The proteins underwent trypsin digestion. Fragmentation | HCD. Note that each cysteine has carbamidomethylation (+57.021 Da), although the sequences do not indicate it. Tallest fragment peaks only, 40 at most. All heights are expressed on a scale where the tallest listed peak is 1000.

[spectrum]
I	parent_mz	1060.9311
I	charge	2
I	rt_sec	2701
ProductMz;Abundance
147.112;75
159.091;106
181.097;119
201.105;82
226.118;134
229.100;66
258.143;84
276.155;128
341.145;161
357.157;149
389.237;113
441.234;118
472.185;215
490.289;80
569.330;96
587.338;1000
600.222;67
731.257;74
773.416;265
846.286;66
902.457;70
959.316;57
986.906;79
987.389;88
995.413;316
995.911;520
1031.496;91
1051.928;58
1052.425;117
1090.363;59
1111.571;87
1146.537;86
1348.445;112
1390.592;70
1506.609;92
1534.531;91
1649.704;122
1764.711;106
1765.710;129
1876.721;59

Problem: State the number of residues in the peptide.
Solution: It has 18 residues.

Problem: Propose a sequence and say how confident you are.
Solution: MPQDGSDDEDEEWPTLEK - very high, 99%

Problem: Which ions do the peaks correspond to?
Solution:
- 147.112: y1
- 159.091: imm. W
- 201.105: a2
- 226.118: int(PQ)
- 229.100: b2
- 258.143: y2-H2O
- 276.155: y2
- 341.145: int(PQD)
- 357.157: b3
- 389.237: y3
- 441.234: int(PTLE)
- 472.185: b4
- 490.289: y4
- 569.330: y5-H2O
- 587.338: y5
- 600.222: int(PQDGSD)
- 731.257: b7
- 773.416: y6
- 846.286: b8
- 902.457: y7
- 986.906: y17-NH3²⁺
- 995.413: y17²⁺
- 995.911: y17²⁺ 13C
- 1031.496: y8
- 1051.928: precursor-H2O²⁺
- 1052.425: precursor-NH3²⁺
- 1090.363: b10
- 1146.537: y9
- 1348.445: b12
- 1390.592: y11
- 1534.531: b13
- 1649.704: y14
- 1764.711: y15
- 1765.710: y15 13C

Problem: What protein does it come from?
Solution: Bystin (BYSL, Q13895), residues 93 to 110.

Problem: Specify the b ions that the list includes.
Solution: b2, b3, b4, b7, b8, b10, b12 and b13.

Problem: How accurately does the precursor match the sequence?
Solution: m/z (calc) = 1060.9337; error = -2.4 ppm.